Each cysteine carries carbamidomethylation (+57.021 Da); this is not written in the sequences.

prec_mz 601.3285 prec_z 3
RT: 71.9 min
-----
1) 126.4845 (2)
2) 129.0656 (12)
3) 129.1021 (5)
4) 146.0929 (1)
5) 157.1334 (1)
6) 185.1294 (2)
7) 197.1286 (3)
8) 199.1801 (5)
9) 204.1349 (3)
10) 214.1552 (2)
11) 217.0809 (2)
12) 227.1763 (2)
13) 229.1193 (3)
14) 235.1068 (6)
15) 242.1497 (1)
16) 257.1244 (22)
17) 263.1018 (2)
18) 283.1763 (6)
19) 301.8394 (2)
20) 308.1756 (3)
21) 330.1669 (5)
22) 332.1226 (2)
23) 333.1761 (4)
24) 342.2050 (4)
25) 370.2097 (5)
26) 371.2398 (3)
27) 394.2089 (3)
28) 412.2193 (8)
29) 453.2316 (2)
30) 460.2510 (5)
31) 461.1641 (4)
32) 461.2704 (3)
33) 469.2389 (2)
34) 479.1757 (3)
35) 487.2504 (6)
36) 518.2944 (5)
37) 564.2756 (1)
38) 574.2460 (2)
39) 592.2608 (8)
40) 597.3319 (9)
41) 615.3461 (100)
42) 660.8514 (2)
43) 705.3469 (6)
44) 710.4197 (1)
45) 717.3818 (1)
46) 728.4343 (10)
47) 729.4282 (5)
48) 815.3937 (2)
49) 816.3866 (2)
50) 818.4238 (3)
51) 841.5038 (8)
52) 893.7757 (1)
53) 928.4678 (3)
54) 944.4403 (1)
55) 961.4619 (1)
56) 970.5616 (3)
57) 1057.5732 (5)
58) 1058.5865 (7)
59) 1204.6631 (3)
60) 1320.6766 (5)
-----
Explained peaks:
  204.1349 y(2) +GK
  333.1761 y(3) +E
  461.2704 y(4) +K
  518.2944 y(5) +G
  615.3461 y(6) +P
  308.1756 y(6)²⁺
  728.4343 y(7) +I
  841.5038 y(8) +L
  970.5616 y(9) +E
  1057.5732 y(10) +S
  1204.6631 y(11) +F
  129.0656 b(2) +GA
  257.1244 b(3) +Q
  370.2097 b(4) +L
  961.4619 b(9)
  129.1021 y(1)-H2O
  597.3319 y(6)-H2O
  710.4197 y(7)-H2O
  815.3937 b(8)-NH3
  944.4403 b(9)-NH3
  199.1801 internal LI-CO
  214.1552 internal QL-CO
  217.0809 internal SE
  227.1763 internal LI
  229.1193 internal ID
  235.1068 internal FS
  242.1497 internal QL
  263.1018 internal DF
  283.1763 internal PGK
  330.1669 internal SEL
  342.2050 internal LID
  412.2193 internal PGKE
  469.2389 internal PGKEG
  479.1757 internal DFSE
Proposed sequence: GAQLIDFSELIPGKEGK
Confidence: secure
Modifications: none | Mass error: +0.8 ppm | Matched intensity: 76% | Bond coverage: 13 of 16 | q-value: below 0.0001 | Source protein: arginine--tRNA ligase (SMACR_08028, A0A8S8ZRE2) | Organism: Sordaria macrospora | Residues whose order the peaks leave open: G1-A2, I5-D6, G16-K17

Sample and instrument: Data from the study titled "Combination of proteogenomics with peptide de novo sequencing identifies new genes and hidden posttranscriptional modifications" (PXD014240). The sample was taken from Sordaria macrospora. Sample details: strain: R19027 (wild type); genotype: wild type; genome: PRJNA391581; material: mycelium; time: 7 days; medium: BMM liquid medium; method: trypsin digestion, pH 8. The sample was digested using trypsin.